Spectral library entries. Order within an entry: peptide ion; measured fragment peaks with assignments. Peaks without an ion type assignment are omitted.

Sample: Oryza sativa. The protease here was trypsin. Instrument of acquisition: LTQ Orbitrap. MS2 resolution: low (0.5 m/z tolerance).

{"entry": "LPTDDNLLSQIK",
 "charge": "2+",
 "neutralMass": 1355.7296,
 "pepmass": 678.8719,
 "peak_mz": [388.26, 427.24, 475.32, 476.37, 542.29, 543.24, 565.00, 588.40, 589.44, 622.56, 639.30, 640.16, 656.35, 657.26, 669.98, 701.44, 702.50, 752.33, 753.15, 769.33, 770.30, 815.49, 816.55, 865.37, 866.45, 882.40, 930.44, 931.51, 1045.50, 1046.61, 1128.53, 1146.54, 1147.58, 1192.60, 1210.52, 1211.47],
 "ab": [2, 4, 25, 3, 6, 2, 15, 15, 2, 100, 4, 2, 4, 2, 11, 5, 1, 5, 3, 6, 1, 12, 4, 7, 2, 4, 10, 3, 13, 4, 2, 25, 10, 2, 4, 2],
 "assignment": ["y(3)", "b(4)", "y(4)", "y(4) isotope", "b(5)", "b(5) isotope", "y(10)-H2O++", "y(5)", "y(5) isotope", "y(11)++", "b(6)-NH3", "b(6)-NH3 isotope", "b(6)", "b(6) isotope", "p-H2O++", "y(6)", "y(6) isotope", "b(7)-NH3", "b(7)-NH3 isotope", "b(7)", "b(7) isotope", "y(7)", "y(7) isotope", "b(8)-NH3", "b(8)-NH3 isotope", "b(8)", "y(8)", "y(8) isotope", "y(9)", "y(9) isotope", "y(10)-H2O", "y(10)", "y(10) isotope", "b(11)-H2O", "b(11)", "b(11) isotope"]}
Match probability: 99%

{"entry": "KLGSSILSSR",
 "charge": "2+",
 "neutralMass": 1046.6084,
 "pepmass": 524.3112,
 "peak_mz": [225.15, 242.29, 349.31, 462.36, 515.32, 575.49, 662.51, 663.52, 699.50, 749.51, 750.46, 788.56, 806.46, 807.56, 919.59, 920.64],
 "ab": [4, 5, 11, 14, 62, 8, 13, 5, 6, 9, 3, 5, 100, 31, 71, 20],
 "assignment": ["b(2)-NH3", "b(2)", "y(3)", "y(4)", "p-H2O++", "y(5)", "y(6)", "y(6) isotope", "b(7)", "y(7)", "y(7) isotope", "y(8)-H2O", "y(8)", "y(8) isotope", "y(9)", "y(9) isotope"]}
Match probability: 99%

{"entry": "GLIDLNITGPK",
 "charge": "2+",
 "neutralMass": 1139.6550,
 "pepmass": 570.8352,
 "peak_mz": [171.17, 301.27, 399.09, 402.37, 484.21, 485.84, 512.34, 515.32, 542.39, 561.96, 609.20, 626.14, 629.30, 630.12, 742.33, 857.40, 897.42, 970.37],
 "ab": [3, 35, 14, 21, 3, 61, 15, 17, 2, 17, 6, 6, 48, 1, 32, 100, 4, 31],
 "assignment": ["b(2)", "y(3)", "b(4)", "y(4)", "a(5)", "y(9)++", "b(5)", "y(5)", "y(10)++", "p-H2O++", "b(6)-NH3", "b(6)", "y(6)", "y(6) isotope", "y(7)", "y(8)", "b(9)", "y(9)"]}
Match probability: 99%

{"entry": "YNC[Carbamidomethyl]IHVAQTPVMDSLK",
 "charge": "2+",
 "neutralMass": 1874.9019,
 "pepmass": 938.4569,
 "peak_mz": [330.16, 347.11, 438.12, 551.08, 593.25, 688.18, 689.23, 759.31, 770.30, 787.25, 788.32, 789.33, 790.51, 800.05, 840.33, 858.30, 859.49, 872.47, 890.41, 891.52, 929.33, 986.36, 987.45, 1001.48, 1002.61, 1018.44, 1019.38, 1069.31, 1071.50, 1087.39, 1089.48, 1090.48, 1188.41, 1189.45, 1307.52, 1325.62, 1326.61, 1438.68, 1439.65, 1512.63, 1729.78, 1730.68],
 "ab": [3, 9, 10, 3, 6, 20, 5, 16, 11, 69, 17, 36, 7, 25, 2, 26, 6, 2, 26, 6, 5, 18, 5, 11, 3, 14, 6, 11, 7, 22, 100, 38, 38, 15, 4, 45, 21, 8, 4, 3, 3, 3],
 "assignment": ["y(3)-NH3", "y(3)", "b(3)", "b(4)", "y(5)", "b(5)", "b(5) isotope", "a(6)", "b(6)-NH3", "b(6)", "b(6) isotope", "y(7)", "y(7) isotope", "y(14)++", "b(7)-H2O", "b(7)", "b(7) isotope", "y(8)-H2O", "y(8)", "y(8) isotope", "p-H2O++", "b(8)", "b(8) isotope", "y(9)-NH3", "y(9)-NH3 isotope", "y(9)", "y(9) isotope", "b(9)-H2O", "y(10)-H2O", "b(9)", "y(10)", "y(10) isotope", "y(11)", "y(11) isotope", "y(12)-H2O", "y(12)", "y(12) isotope", "y(13)", "y(13) isotope", "b(13)-NH3", "b(15)", "b(15) isotope"]}
Match probability: 99%